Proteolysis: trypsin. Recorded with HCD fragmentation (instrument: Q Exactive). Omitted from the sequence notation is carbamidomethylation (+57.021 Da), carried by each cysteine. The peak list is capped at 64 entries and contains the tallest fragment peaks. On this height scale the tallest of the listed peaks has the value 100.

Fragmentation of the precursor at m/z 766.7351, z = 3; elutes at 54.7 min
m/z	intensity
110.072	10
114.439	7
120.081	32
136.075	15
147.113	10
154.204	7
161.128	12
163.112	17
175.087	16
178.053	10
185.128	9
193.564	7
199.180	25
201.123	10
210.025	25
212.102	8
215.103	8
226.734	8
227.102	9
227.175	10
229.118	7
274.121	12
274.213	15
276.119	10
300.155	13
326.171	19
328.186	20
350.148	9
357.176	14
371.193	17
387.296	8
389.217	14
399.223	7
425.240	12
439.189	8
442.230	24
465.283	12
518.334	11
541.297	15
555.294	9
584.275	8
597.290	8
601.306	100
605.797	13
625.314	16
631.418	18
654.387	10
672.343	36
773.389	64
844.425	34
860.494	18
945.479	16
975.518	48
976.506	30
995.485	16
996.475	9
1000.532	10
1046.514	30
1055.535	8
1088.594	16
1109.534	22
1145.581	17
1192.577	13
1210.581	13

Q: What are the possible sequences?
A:
1. VDLAAALSSPEVVTTATAPGNASR	99%

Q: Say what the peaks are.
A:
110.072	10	?
114.439	7	?
120.081	32	?
136.075	15	?
147.113	10	?
154.204	7	?
161.128	12	?
163.112	17	?
175.087	16	?
178.053	10	?
185.128	9	?
193.564	7	?
199.180	25	?
201.123	10	?
210.025	25	?
212.102	8	?
215.103	8	b2
226.734	8	?
227.102	9	?
227.175	10	?
229.118	7	?
274.121	12	?
274.213	15	?
276.119	10	?
300.155	13	int. DLA
326.171	19	int. PEV
328.186	20	b3
350.148	9	?
357.176	14	?
371.193	17	int. DLAA
387.296	8	?
389.217	14	?
399.223	7	b4
425.240	12	int. PEVV
439.189	8	?
442.230	24	?
465.283	12	?
518.334	11	?
541.297	15	b6
555.294	9	?
584.275	8	y6-NH3
597.290	8	?
601.306	100	y6
605.797	13	?
625.314	16	?
631.418	18	?
654.387	10	b7
672.343	36	y7
773.389	64	y8
844.425	34	y9
860.494	18	?
945.479	16	y10
975.518	48	?
976.506	30	?
995.485	16	?
996.475	9	?
1000.532	10	?
1046.514	30	y11
1055.535	8	?
1088.594	16	?
1109.534	22	?
1145.581	17	y12
1192.577	13	?
1210.581	13	?

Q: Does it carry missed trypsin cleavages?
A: Missed sites: 0.